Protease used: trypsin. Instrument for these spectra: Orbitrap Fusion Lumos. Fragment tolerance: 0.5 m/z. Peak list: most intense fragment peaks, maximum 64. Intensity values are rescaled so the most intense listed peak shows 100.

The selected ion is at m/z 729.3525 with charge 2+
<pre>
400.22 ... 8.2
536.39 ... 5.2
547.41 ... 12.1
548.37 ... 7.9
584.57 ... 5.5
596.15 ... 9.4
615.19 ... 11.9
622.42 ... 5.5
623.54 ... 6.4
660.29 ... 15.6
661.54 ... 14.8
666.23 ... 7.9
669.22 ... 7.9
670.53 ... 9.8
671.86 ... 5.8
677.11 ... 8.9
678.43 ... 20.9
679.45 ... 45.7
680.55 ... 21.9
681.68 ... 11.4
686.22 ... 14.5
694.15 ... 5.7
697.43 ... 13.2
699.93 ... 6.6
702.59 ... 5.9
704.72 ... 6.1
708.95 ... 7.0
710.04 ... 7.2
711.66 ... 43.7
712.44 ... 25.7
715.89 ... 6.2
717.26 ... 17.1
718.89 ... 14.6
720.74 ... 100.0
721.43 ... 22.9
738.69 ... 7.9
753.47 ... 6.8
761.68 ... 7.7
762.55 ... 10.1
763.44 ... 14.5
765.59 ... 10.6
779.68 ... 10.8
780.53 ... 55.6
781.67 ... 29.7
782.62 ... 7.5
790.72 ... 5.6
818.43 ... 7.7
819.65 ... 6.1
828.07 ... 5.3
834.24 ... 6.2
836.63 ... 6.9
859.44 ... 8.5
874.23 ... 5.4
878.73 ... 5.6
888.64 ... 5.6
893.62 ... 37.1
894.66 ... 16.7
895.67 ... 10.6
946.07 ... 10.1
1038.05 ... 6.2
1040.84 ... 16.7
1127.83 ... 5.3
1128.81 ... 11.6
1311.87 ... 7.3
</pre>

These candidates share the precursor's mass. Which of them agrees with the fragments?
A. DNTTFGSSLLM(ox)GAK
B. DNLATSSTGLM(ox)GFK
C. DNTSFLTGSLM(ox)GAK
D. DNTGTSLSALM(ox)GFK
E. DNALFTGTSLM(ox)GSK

Final answer: C, DNTSFLTGSLM(ox)GAK. b and y ions that find a matching peak: 4 for A, 4 for B, 12 for C, 4 for D and 4 for E.

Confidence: 0.99
Assigned peaks: 622.42: y6+ | 679.45: y7+ | 780.53: y8+ | 893.62: y9+ | 1127.83: y11+ | 615.19: y12++ | 671.86: y13++ | 678.43: b6+ | 836.63: b8+ | 763.44: y8-NH3+ | 400.22: b4-H2O+ | 547.41: b5-H2O+ | 660.29: b6-H2O+ | 818.43: b8-H2O+ | 661.54: b6-NH3+ or y7-H2O+ | 762.55: y8-H2O+ or b7-NH3+ | 720.74: precursor-H2O++ | 680.55: y7+ 13C | 781.67: y8+ 13C | 894.66: y9+ 13C